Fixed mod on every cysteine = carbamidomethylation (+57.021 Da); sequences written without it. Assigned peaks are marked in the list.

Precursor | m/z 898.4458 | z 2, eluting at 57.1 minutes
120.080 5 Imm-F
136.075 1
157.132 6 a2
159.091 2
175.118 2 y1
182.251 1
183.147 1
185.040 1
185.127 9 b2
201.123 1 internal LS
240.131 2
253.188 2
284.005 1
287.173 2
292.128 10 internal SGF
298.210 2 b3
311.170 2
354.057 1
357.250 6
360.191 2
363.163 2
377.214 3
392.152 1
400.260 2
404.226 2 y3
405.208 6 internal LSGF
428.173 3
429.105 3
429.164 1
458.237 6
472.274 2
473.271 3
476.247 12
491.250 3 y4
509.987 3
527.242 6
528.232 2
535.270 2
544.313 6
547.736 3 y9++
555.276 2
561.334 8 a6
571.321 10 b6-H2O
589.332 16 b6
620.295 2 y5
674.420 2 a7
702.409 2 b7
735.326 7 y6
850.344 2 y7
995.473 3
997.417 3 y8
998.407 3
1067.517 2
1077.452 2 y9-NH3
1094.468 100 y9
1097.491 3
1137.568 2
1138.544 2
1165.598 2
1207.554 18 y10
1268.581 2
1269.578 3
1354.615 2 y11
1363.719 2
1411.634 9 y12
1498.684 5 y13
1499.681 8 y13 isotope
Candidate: ALLSGFLPFDDESQTR [99%]
Modified residues: none; Explained intensity: 70%; Taxon: Homo sapiens; Neutral mass: 1794.877 Da; Order not shown by the fragments: A1-L2, Q14-T15

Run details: The material is from Homo sapiens. The fragmentation method was HCD.